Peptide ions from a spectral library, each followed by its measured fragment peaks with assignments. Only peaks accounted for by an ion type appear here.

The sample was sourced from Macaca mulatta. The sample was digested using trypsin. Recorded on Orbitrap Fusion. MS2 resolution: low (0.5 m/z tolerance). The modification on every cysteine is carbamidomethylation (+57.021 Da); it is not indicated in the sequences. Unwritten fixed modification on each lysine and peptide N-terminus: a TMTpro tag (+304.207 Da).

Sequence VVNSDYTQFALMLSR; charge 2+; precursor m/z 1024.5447
404.2 | 0.36 [b1]
503.3 | 0.20 [b2]
617.4 | 0.18 [b3]
690.3 | 0.13 [y6]
819.5 | 0.62 [b5]
820.6 | 0.11 [b5 M+1]
837.4 | 0.14 [y7]
1015.5 | 0.16 [parent-H2O^2]
1066.6 | 0.16 [y9]
1211.6 | 0.14 [b8]
1229.7 | 0.90 [y10]
1230.6 | 0.17 [y10 M+1]
1344.7 | 0.11 [y11]
1358.7 | 0.14 [b9]
1431.7 | 0.31 [y12]
1542.8 | 0.13 [b11]
1545.7 | 0.69 [y13]
1546.7 | 0.29 [y13 M+1]
1644.8 | 1.00 [y14]
1645.8 | 0.42 [y14 M+1]
1673.8 | 0.16 [b12]
Match confidence: 0.99

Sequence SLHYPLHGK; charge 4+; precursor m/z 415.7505
321.8 | 0.33 [b3^2]
323.2 | 0.21 [y3^2]
392.3 | 0.06 [b1]
393.2 | 0.02 [b1 M+1]
403.2 | 0.18 [b4^2]
428.3 | 0.33 [y5^2]
451.3 | 0.08 [y1]
477.3 | 0.05 [a2]
487.3 | 0.08 [b2-H2O]
488.3 | 0.02 [b2-H2O M+1]
505.3 | 0.56 [b2]
508.3 | 1.00 [y2]
508.7 | 0.28 [b6^2]
509.8 | 0.80 [y6^2]
642.3 | 0.07 [b3]
643.4 | 0.03 [b3 M+1]
645.4 | 0.03 [y3]
805.4 | 0.02 [b4]
Match confidence: 0.99

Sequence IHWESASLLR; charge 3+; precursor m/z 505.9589
159.0 | 0.10 [immonium W]
278.2 | 0.09 [b2^2]
288.3 | 0.05 [y2]
371.2 | 0.27 [b3^2]
418.3 | 0.10 [b1]
435.7 | 0.52 [b4^2]
470.2 | 0.09 [b5-H2O^2 or y4-H2O]
481.2 | 0.20 [y8^2]
488.3 | 0.11 [y4]
500.1 | 0.51 [parent-H2O^3]
527.4 | 0.09 [a2]
555.3 | 1.00 [b2]
558.2 | 0.04 [b7^2]
559.4 | 0.13 [y5]
646.4 | 0.79 [y6]
775.4 | 0.52 [y7]
776.4 | 0.16 [y7 M+1]
961.5 | 0.07 [y8]
Match confidence: 0.99

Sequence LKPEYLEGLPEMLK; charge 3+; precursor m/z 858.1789
451.2 | 0.11 [y1]
452.2 | 0.02 [y1 M+1]
538.8 | 0.04 [b4^2]
564.4 | 0.08 [y2]
565.3 | 0.02 [y2 M+1]
677.0 | 0.12 [b6^2]
695.4 | 0.09 [y3]
696.4 | 0.02 [y3 M+1]
741.4 | 0.15 [b7^2]
769.9 | 0.33 [b8^2]
824.5 | 0.06 [y4]
826.5 | 1.00 [b9^2]
921.5 | 0.99 [y5]
939.5 | 0.07 [b11^2]
1034.5 | 0.02 [y6]
1061.7 | 0.07 [b13^2]
1091.6 | 0.10 [y7]
1092.6 | 0.04 [y7 M+1]
1220.6 | 0.04 [y8]
1651.9 | 0.07 [b9]
1653.0 | 0.05 [b9 M+1]
Match confidence: 0.99